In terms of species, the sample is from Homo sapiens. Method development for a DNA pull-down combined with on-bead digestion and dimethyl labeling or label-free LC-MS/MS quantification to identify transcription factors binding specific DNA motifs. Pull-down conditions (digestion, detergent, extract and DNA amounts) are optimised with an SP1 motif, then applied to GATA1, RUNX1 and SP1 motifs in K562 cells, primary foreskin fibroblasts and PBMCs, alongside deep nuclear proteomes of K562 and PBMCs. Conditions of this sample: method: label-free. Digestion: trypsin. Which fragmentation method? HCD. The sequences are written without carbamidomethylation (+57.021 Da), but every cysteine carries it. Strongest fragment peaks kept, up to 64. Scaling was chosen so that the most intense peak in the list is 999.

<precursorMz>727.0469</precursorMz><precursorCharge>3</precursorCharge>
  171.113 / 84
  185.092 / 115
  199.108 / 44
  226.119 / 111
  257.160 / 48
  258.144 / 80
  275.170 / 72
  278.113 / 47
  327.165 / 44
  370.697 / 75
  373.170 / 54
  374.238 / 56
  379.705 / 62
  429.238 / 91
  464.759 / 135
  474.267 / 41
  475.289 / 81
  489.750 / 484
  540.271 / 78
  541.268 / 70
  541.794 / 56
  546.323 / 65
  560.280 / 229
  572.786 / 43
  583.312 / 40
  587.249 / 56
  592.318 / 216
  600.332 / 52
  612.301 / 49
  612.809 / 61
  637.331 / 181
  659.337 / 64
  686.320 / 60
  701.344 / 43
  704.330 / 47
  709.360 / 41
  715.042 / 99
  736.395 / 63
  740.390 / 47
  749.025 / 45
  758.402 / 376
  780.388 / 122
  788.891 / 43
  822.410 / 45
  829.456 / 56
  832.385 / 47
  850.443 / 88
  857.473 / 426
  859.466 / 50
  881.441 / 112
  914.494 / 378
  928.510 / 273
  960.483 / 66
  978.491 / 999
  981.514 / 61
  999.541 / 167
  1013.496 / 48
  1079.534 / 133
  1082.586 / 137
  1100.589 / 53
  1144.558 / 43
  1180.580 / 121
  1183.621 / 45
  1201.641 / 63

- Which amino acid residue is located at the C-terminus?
  Lysine, symbol K.

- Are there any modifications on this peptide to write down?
  Yes, this peptide has oxidation on M17.

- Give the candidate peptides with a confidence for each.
    KVASVDSAVAATTPTSM(ox)ATVQK - 99%

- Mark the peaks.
  171.11 internal VA | 199.11 internal TP | 257.16 y2-H2O | 258.14 y2-NH3 | 275.17 y2 | 370.70 b8-H2O++ | 373.17 internal ASVD | 374.24 y3 | 379.71 b8++ | 429.24 b9++ | 464.76 b10++ | 475.29 y4 | 489.75 y9++ | 540.27 y10++ | 541.79 b12-H2O++ | 546.32 y5 | 583.31 b6-NH3 | 592.32 b13-H2O++ | 600.33 b6 | 740.39 b8-H2O | 758.40 b8 | 780.39 y7 | 857.47 b9 | 881.44 y8 | 914.49 y9-CH4SO | 928.51 b10 | 960.48 y9-H2O | 978.49 y9 | 999.54 b11 | 1079.53 y10 | 1082.59 b12-H2O | 1100.59 b12 | 1180.58 y11 | 1183.62 b13-H2O | 1201.64 b13